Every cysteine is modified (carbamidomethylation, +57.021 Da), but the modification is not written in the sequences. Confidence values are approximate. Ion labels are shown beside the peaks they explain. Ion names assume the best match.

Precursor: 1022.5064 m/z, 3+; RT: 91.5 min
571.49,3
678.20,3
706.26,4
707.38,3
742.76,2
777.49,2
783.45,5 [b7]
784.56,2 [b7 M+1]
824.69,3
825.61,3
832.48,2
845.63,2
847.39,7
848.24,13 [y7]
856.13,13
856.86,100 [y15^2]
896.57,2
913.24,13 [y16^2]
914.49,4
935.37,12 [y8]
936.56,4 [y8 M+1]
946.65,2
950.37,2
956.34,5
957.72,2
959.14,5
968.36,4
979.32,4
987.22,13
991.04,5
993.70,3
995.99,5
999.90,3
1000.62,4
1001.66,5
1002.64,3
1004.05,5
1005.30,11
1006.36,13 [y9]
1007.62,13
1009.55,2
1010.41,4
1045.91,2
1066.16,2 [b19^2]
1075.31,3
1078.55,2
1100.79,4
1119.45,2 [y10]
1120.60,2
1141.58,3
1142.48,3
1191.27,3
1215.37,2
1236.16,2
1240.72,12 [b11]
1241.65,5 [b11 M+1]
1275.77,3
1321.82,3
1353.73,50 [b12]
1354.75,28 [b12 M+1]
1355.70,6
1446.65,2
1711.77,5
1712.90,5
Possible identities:
1) VLELDNVKSEIIPM(ox)FSN(deam)LASDEQDSVR | low, 50%
2) VLELDN(deam)VKSEIIPM(ox)FSNLASDEQDSVR | very low, 15%
3) VLELDNVKSEIIP(ox)MFSN(deam)LASDEQDSVR | very low, 10%
Localization is not certain.
Measured neutral mass: 3064.497 Da

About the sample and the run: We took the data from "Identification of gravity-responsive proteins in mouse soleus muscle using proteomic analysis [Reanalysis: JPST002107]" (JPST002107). The sample analysed here came from Mus musculus. The digestion used trypsin. Fragmentation by CID; spectra measured on LTQ Orbitrap Elite. Fragments were measured at unit resolution, so match them within 0.5 m/z.